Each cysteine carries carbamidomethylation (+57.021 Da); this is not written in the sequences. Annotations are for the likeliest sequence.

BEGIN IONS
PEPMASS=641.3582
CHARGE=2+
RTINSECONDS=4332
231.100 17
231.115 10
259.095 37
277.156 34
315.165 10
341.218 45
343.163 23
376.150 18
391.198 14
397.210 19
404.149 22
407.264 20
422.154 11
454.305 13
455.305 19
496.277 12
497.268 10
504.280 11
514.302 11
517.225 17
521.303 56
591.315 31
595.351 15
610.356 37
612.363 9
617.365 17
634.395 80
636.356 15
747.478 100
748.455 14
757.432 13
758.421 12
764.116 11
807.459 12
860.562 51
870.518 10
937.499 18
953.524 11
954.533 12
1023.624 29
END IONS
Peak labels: 407.264: y3 +LFK; 521.303: y4 +N; 634.395: y5 +L; 747.478: y6 +L; 860.562: y7 +L; 1023.624: y8 +Y; 259.095: b2 +EE; 422.154: b3 +Y; 277.156: y2-NH3; 504.280: y4-NH3; 617.365: y5-NH3; 404.149: b3-H2O; 517.225: b4-H2O; 231.100: a2; 341.218: int. LLN; 454.305: int. LLLN
Interpretation: EEYLLLNLFK (prob. 99%)
Explained intensity: 61%
Bonds covered: 6 of 9
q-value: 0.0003
Measured neutral mass: 1280.702 Da
Order taken from the database: L8-K10

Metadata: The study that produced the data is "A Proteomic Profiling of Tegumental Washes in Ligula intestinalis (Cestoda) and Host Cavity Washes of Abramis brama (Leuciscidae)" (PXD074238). The study characterises the host–parasite interface between Ligula intestinalis plerocercoids and their fish host, the common bream. Proteomes of tegumental washes from the parasite surface and of body cavity washes from infected and uninfected bream were compared, with each sample run in duplicate. Sample conditions: extract: PBS wash with protease inhibitors. The digest was prepared with trypsin. The mass spectrometer was timsTOF Pro.